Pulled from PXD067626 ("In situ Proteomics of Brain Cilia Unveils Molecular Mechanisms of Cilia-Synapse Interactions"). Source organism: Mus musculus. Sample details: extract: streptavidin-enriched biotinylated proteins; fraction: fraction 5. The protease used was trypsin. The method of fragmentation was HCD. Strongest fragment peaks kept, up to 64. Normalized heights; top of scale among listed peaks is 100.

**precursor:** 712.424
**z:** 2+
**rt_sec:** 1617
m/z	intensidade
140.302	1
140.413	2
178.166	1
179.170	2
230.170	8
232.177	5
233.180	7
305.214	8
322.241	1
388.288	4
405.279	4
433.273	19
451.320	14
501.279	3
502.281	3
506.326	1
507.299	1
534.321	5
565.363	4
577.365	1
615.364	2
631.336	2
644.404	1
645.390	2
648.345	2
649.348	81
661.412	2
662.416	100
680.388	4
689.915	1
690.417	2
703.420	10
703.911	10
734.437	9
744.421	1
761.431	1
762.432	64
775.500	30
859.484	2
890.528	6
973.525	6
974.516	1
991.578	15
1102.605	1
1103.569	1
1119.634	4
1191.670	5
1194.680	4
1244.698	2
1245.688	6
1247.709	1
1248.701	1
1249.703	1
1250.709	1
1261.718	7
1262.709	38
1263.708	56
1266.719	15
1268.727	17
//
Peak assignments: 305.214 is whole tag | 405.279 is a1 | 433.273 is b1 | 451.320 is y1 | 506.326 is a2 | 534.321 is b2 | 565.363 is y2 | 631.336 is b3-H2O | 644.404 is y3-H2O | 645.390 is y3-NH3 | 649.348 is b3 | 662.416 is y3 | 703.420 is precursor-H2O++ | 703.911 is precursor-NH3++ | 734.437 is a4 | 744.421 is b4-H2O | 762.432 is b4 | 775.500 is y4 | 859.484 is b5 | 890.528 is y5 | 973.525 is b6 | 991.578 is y6
Likeliest peptide: (+304.21)-QTDIPNK(+304.21), probability 99%
Chemical formula: C50[13C]14H108N12[15N]4O19; Calculated monoisotopic mass: 1422.8328 Da; Intensity explained: 64%; Bonds covered: 6 of 6; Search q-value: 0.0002; From protein: E3 ubiquitin-protein ligase NEDD4 (Nedd4, P46935); Taxon: Mus musculus; Residues the ladder does not order: none